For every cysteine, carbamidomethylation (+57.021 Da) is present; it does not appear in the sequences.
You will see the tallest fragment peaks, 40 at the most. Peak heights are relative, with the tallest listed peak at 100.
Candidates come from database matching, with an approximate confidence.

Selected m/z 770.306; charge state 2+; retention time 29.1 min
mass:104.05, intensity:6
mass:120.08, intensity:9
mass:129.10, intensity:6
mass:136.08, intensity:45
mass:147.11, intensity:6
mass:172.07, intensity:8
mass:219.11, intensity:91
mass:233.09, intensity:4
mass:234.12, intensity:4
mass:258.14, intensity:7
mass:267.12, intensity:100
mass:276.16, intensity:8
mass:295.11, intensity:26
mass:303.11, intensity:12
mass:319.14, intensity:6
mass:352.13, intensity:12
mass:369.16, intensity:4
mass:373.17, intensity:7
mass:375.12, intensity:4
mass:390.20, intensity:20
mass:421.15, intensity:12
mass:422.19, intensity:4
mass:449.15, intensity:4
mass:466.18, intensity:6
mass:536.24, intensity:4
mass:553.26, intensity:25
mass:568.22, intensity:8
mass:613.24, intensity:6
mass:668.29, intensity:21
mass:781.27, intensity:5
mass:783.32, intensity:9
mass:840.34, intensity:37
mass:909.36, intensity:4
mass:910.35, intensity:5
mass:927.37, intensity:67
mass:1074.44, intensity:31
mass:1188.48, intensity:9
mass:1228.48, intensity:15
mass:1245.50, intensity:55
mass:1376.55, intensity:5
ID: YMGNFSGDN(deam)YNEK (99%)
PTMs: deamidation on N9
Monoisotopic mass: 1538.5984 Da
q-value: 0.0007
Observed mass: 1538.597 Da
Order taken from the database: none
Matched peaks: immonium M at 104.05, immonium F at 120.08, y1-H2O at 129.10, immonium Y at 136.08, y1 at 147.11, internal-GN at 172.07, y2-H2O at 258.14, a2 at 267.12, y2 at 276.16, b2 at 295.11, internal-MGN at 303.11, internal-GNF at 319.14, b3 at 352.13, y3-NH3 at 373.17, internal-SGDN(deam) at 375.12, y3 at 390.20, b4-NH3 at 449.15, b4 at 466.18, y4-NH3 at 536.24, y4 at 553.26, b5 at 613.24, y5 at 668.29, y6 at 783.32, y7 at 840.34, y8-H2O at 909.36, y8-NH3 at 910.35, y8 at 927.37, y9 at 1074.44, y10 at 1188.48, y11-NH3 at 1228.48, y11 at 1245.50, y12 at 1376.55

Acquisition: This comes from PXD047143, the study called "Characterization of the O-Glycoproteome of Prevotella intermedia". Taxon: Prevotella intermedia ATCC 25611 = DSM 20706. Conditions of this sample: strain: ATCC 25611. Digest: trypsin. Note that the instrument was Orbitrap Fusion Lumos.